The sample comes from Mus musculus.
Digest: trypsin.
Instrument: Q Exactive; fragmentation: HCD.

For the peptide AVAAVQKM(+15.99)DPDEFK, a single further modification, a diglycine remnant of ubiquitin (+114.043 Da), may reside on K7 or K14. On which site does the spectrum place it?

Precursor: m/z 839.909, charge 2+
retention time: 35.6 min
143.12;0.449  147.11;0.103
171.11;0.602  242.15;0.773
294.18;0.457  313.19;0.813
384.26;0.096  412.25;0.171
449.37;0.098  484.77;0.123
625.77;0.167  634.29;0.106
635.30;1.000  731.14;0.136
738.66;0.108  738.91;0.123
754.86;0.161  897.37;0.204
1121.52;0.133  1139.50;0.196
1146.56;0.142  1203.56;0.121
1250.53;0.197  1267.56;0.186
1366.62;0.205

The location is K7: AVAAVQK(+114.04)M(+15.99)DPDEFK. The site that agrees with y2 at 294.18, y5 at 635.30 and y7 at 897.37 is K7 and not K14.

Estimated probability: 0.99
Fragment assignments: 143.12 = a2, 147.11 = y1, 171.11 = b2, 242.15 = b3, 294.18 = y2, 313.19 = b4, 384.26 = a5, 412.25 = b5, 625.77 = y9-NH3^2, 634.29 = y9^2, 635.30 = y5, 754.86 = y12^2, 897.37 = y7, 1139.50 = y8, 1203.56 = y9-CH4SO, 1250.53 = y9-NH3, 1267.56 = y9, 1366.62 = y10